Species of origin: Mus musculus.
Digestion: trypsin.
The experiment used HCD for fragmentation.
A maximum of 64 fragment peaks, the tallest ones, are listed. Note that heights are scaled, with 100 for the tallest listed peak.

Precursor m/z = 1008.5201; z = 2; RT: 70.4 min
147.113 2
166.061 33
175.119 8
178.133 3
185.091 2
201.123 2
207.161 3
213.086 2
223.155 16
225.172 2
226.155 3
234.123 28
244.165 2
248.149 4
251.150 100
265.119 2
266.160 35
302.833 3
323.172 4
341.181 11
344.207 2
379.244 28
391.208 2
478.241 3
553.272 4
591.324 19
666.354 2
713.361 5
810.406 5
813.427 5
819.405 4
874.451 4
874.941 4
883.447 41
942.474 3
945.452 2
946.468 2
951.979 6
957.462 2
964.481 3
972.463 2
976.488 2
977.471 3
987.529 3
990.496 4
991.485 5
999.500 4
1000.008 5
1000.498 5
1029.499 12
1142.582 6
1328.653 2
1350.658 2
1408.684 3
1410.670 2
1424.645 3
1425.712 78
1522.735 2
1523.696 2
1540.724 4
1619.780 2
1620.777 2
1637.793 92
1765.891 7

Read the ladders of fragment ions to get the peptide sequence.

A neutral mass of 2015.026 Da follows from the precursor at m/z 1008.5201 with charge 2+.

y series | from C-terminus | start H2O + H+ (19.018):
y1 175.119: +156.101 = R
y 553.272: +378.153 = a gap that this step does not resolve
y 666.354: +113.082 = L/I
y 813.427: +147.073 = F
y 942.474: +129.047 = E
y 1029.499: +87.025 = S
y 1142.582: +113.083 = L/I
y 1328.653: +186.071 = W
y 1425.712: +97.059 = P
y 1540.724: +115.012 = D
y 1637.793: +97.069 = P
y 1765.891: +128.098 = K
The whole peptide (MH+) lies 250.14 above the last y ion, matching a gap that fits H + L/I (order open)

b series from the N-terminal end, starting value H+ (1.007):
b2 251.150: +250.143 = a gap that fits H + L/I (order open)
b3 379.244: +128.094 = K
b5 591.324: +212.080 = a gap that fits D + P (order open)
b7 874.451: +283.127 = a gap that fits P + W (order open)
b8 987.529: +113.078 = L/I

Result: [250.143]KPDPWLSEFL[378.153]R, incomplete where a mass is shown. Leu and Ile weigh the same, so both are written L.

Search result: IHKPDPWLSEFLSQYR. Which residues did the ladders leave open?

Gap 250.143 -> IH (250.143)
Gap 378.153 -> SQY (378.154)
Its calculated mass is 2015.026 Da, and the precursor gives 2015.026.

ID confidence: very high, 99%
Assignments: [(251.150, "b2"), (1637.793, "y13"), (1425.712, "y11"), (883.447, "y14²⁺"), (266.160, "int(HK)"), (379.244, "b3"), (591.324, "b5"), (223.155, "a2"), (1029.499, "y8"), (341.181, "int(KPD)"), (175.119, "y1"), (1765.891, "y14"), (951.979, "y15²⁺"), (1142.582, "y9"), (1000.008, "parent-NH3²⁺"), (813.427, "y6"), (713.361, "y11²⁺"), (1540.724, "y12"), (874.451, "b7"), (874.941, "y14-NH3²⁺"), (553.272, "y4"), (819.405, "y13²⁺"), (942.474, "y7"), (478.241, "int(HKPD)"), (987.529, "b8"), (1408.684, "y11-NH3"), (226.155, "int(KP)"), (1620.777, "y13-NH3"), (1328.653, "y10"), (185.091, "int(PD-CO)"), (213.086, "int(PD)"), (1523.696, "y12-NH3"), (201.123, "int(LS)"), (666.354, "y5"), (1619.780, "y13-H2O"), (1522.735, "y12-H2O")]